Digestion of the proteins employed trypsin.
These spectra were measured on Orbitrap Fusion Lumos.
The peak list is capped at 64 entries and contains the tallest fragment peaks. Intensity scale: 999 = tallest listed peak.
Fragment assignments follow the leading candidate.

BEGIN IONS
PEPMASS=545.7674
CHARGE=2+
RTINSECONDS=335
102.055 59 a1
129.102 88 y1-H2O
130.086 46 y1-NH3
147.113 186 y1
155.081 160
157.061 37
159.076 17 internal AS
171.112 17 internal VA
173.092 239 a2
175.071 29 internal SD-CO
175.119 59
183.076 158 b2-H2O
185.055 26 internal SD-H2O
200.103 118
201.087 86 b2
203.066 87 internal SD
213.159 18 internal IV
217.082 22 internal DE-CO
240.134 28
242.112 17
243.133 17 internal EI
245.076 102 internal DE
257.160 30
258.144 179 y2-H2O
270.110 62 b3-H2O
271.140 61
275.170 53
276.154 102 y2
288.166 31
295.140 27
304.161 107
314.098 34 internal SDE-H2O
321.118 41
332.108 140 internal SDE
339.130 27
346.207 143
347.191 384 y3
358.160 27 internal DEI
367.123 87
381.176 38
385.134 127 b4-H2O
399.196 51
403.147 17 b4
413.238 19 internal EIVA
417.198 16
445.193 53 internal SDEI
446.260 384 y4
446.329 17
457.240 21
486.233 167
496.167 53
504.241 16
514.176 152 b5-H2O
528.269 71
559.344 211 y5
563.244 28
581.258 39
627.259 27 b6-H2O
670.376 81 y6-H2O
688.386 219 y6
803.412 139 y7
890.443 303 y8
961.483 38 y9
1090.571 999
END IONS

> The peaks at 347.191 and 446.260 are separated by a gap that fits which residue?
The gap comes to 99.069. The residue that fits is valine (V), residue mass 99.068.

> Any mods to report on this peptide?
No, none to report.

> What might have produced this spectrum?
EASDEIVAEK
Estimated confidence: 99%

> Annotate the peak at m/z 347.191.
The peak at m/z 347.191 is assigned to y3, which represents the last 3 residues (AEK), charge 1+.

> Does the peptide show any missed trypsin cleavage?
Zero.